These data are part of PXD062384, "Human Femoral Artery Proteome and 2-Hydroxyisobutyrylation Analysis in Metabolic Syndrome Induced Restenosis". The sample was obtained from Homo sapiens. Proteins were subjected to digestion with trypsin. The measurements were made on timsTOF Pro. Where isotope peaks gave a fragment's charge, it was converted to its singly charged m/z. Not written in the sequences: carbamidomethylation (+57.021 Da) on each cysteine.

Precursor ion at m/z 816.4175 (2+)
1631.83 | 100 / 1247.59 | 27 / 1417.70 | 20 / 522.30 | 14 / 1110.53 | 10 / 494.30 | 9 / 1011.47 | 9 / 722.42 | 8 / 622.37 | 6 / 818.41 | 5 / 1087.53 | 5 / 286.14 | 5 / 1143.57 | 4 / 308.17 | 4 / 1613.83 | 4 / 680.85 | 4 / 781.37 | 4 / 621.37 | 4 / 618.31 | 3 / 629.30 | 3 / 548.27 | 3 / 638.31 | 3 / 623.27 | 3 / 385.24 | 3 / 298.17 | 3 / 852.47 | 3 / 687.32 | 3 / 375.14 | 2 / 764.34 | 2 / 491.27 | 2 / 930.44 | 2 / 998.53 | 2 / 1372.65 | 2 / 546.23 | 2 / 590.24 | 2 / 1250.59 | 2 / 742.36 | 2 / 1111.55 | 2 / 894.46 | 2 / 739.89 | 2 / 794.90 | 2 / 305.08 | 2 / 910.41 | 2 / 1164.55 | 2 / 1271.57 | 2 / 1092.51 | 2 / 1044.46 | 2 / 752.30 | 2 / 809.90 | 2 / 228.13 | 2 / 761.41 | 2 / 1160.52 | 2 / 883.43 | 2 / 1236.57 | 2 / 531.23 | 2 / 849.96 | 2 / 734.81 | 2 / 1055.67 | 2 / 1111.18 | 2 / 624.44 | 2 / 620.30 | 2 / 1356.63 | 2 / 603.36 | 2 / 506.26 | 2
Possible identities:
#1 TIGLHVTEYEDNLK - 0.99
Formula: C72H114N18O25
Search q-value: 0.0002
Organism: Homo sapiens
Precursor neutral mass: 1630.820 Da
Order not shown by the fragments: T1-I2, D11-N12, L13-K14
Interpreted peaks: 308.17 is int. GLH, 385.24 is b4, 522.30 is b5, 603.36 is b6-H2O, 618.31 is y5, 621.37 is b6, 680.85 is y11++, 722.42 is b7, 764.34 is y6-NH3, 781.37 is y6, 910.41 is y7, 1011.47 is y8, 1092.51 is y9-H2O, 1110.53 is y9, 1143.57 is b10, 1247.59 is y10, 1372.65 is b12, 1417.70 is y12, 1631.83 is precursor